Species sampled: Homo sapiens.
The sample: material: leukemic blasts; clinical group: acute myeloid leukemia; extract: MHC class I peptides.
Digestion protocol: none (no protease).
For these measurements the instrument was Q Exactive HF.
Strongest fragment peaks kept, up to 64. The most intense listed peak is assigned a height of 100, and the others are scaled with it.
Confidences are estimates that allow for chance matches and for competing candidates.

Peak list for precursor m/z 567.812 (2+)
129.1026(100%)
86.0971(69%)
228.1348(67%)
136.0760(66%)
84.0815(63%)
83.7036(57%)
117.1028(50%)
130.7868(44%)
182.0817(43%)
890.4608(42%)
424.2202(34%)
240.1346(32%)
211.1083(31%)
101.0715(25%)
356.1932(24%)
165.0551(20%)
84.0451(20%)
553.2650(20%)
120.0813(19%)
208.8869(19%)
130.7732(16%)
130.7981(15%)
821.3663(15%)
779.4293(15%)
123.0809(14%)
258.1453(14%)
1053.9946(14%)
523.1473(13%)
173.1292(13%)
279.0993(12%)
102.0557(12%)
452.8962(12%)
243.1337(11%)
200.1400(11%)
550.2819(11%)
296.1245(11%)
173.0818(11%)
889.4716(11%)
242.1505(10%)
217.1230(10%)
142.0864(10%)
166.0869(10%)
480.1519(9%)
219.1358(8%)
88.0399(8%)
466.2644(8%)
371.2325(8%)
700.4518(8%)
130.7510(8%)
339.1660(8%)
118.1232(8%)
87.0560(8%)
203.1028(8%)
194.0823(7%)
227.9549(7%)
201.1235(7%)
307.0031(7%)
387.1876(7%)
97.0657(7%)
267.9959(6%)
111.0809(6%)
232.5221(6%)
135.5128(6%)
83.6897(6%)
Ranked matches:
1) VQQLLEKNY [99%]
Formula: C51H83N13O16; Calculated mass: 1133.6081 Da; Matched intensity: 47%; Backbone bonds with an ion: 6 of 8; Species: Homo sapiens; Measured neutral mass: 1133.609 Da; Order taken from the database: V1-Q2
Interpreted peaks: 84.0451 -> immonium E-H2O, 84.0815 -> immonium K-NH3, 86.0971 -> immonium L/I, 87.0560 -> immonium N, 101.0715 -> immonium Q, 102.0557 -> immonium E, 136.0760 -> immonium Y, 182.0817 -> y1, 200.1400 -> a2, 211.1083 -> b2-NH3, 228.1348 -> b2, 279.0993 -> y2-NH3, 296.1245 -> y2, 339.1660 -> b3-NH3, 356.1932 -> b3, 371.2325 -> LEK internal, 424.2202 -> y3, 553.2650 -> y4, 779.4293 -> y6, 889.4716 -> y7-H2O, 890.4608 -> y7-NH3